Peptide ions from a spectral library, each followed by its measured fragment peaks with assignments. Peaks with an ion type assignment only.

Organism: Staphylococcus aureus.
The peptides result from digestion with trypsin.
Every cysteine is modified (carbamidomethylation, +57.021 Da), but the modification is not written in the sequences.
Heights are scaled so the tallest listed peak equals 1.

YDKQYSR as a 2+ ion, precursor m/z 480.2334
84.08 | 0.73 = immonium K-NH3; 136.08 | 1.00 = immonium Y; 175.12 | 0.15 = y1; 251.10 | 0.18 = a2; 262.15 | 0.17 = y2;
341.19 | 0.62 = y5^2; 398.70 | 0.45 = y6^2; 425.21 | 0.48 = y3; 536.25 | 0.13 = y4-NH3; 553.27 | 0.73 = y4;
681.37 | 0.30 = y5; 796.40 | 0.26 = y6
Confidence: firm, 99%

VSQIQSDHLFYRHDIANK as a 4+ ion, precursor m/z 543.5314
159.11 | 0.44 = a2; 187.11 | 0.25 = b2; 198.09 | 0.15 = internal SQ-H2O; 216.10 | 1.00 = internal SQ; 261.16 | 0.33 = y2;
297.16 | 0.15 = b3-H2O; 329.18 | 0.15 = internal SQI; 332.19 | 0.21 = y3; 445.28 | 0.21 = y4; 576.29 | 0.31 = b14^3;
582.29 | 0.18 = y9^2; 619.65 | 0.17 = y15^3; 691.35 | 0.17 = y17^3; 707.37 | 0.31 = y11^2; 799.89 | 0.18 = y13-NH3^2;
808.41 | 0.75 = y13^2; 854.92 | 0.21 = b14-H2O^2; 863.43 | 0.29 = y14-H2O^2; 863.92 | 0.45 = b14^2; 872.43 | 0.52 = y14^2;
911.45 | 0.18 = b15-H2O^2; 920.47 | 0.14 = b15^2; 928.97 | 0.45 = y15^2; 1163.60 | 0.17 = y9
Confidence: firm, 99%

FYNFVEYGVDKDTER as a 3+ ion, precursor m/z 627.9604
136.08 | 1.00 = immonium Y; 175.12 | 0.29 = y1; 283.14 | 0.80 = a2; 311.14 | 0.18 = b2; 541.76 | 0.21 = y9^2;
606.28 | 0.18 = y10^2; 655.82 | 0.23 = y11^2; 763.36 | 0.22 = y6; 786.36 | 0.28 = y13^2; 919.45 | 0.38 = y8;
1082.52 | 0.33 = y9; 1211.55 | 0.32 = y10; 1310.64 | 0.17 = y11
Confidence: firm, 99%

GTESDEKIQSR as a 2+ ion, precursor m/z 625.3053
102.06 | 0.60 = immonium E; 141.07 | 0.54 = b2-H2O; 175.12 | 0.51 = y1; 390.21 | 0.57 = y3; 481.75 | 0.80 = y8^2;
503.29 | 0.45 = y4; 546.27 | 0.47 = y9^2; 631.39 | 1.00 = y5; 760.43 | 0.65 = y6; 875.46 | 0.46 = y7;
962.50 | 0.91 = y8
Confidence: firm, 99%

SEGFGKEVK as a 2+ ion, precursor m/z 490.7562
72.08 | 0.20 = immonium V; 84.08 | 0.35 = immonium K-NH3; 129.10 | 0.53 = y1-H2O; 130.09 | 0.25 = y1-NH3; 147.11 | 0.30 = y1;
186.12 | 0.10 = internal GK; 189.09 | 1.00 = a2; 217.08 | 0.59 = b2; 246.18 | 0.26 = y2; 274.10 | 0.26 = b3;
357.21 | 0.12 = y3-H2O; 375.22 | 0.08 = y3; 382.72 | 0.28 = y7^2; 438.24 | 0.14 = y8-H2O^2; 447.24 | 0.10 = y8^2;
560.34 | 0.22 = y5; 707.41 | 0.13 = y6; 735.33 | 0.09 = b7; 764.43 | 0.48 = y7
Confidence: firm, 99%